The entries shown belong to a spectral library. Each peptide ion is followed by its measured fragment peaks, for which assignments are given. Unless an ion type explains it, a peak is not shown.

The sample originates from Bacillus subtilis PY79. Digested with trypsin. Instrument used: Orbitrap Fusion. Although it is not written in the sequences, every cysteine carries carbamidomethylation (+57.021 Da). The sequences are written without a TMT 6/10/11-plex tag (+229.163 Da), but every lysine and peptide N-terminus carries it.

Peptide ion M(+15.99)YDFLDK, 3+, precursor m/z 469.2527
-----
120.0809|6951 <immonium F>
136.0759|1915 <immonium Y>
230.1706|5109 <intact tag>
376.2768|7008 <y1>
377.2067|2667 <b1>
491.3044|8780 <y2>
512.2759|855 <a2>
540.2709|1615 <b2>
591.2997|10000 <b3-CH4SO>
604.3890|1851 <y3>
655.2983|6326 <b3>
738.3688|1501 <b4-CH4SO>
774.3724|853 <a4>
802.3671|1802 <b4>
-----
Confidence: 99%

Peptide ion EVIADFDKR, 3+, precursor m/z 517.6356
-----
120.0812|945 <immonium F>
175.1196|951 <y1>
230.1711|6177 <intact tag>
359.2143|1360 <b1>
458.2832|2031 <b2>
532.3787|10000 <y2>
571.3677|1296 <b3>
642.4045|638 <b4>
757.4324|3242 <b5>
794.4754|3247 <y4>
1019.5272|1714 <b7>
1550.8997|5186 <precursor>
-----
Confidence: 99%